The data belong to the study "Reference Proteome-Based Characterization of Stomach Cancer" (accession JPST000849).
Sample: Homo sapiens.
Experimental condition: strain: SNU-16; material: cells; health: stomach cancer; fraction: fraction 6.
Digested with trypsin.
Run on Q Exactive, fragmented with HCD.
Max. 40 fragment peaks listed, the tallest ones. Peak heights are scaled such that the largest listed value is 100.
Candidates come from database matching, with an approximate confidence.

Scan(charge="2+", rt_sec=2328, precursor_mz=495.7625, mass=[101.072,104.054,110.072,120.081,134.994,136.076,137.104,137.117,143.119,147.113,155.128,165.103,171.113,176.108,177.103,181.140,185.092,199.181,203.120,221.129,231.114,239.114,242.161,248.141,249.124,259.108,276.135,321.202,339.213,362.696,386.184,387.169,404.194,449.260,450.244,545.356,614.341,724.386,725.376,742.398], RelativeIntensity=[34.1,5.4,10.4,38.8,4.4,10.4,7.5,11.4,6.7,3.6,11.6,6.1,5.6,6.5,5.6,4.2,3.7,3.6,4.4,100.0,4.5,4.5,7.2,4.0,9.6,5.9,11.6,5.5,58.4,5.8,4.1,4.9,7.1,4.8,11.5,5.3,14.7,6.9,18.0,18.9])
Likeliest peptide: TFQFQPSK[Label:13C(6)15N(2)]
Estimated confidence: 0.99
Precursor error: +4.3 ppm
Explained intensity: 78%
Protein match: Scavenger receptor class B member 1 (SCARB1, Q8WTV0)
Protein's organism: Homo sapiens
Measured neutral mass: 989.510 Da
Order not shown by the fragments: T1-F2, F4-Q5
Ion assignments: a2 221.13, y3 339.21, immonium F 120.08, immonium Q 101.07, y6 742.40, y6-NH3 725.38, y5 614.34, y1 155.13, int. FQ 276.14, y4-NH3 450.24, y1-H2O 137.12, b2 249.12, y2 242.16, int. QFQ 404.19, y6-H2O 724.39, y6-H2O++ 362.70, y3-H2O 321.20, y4-H2O 449.26, b2-H2O 231.11, int. FQ-CO 248.14, int. PS 185.09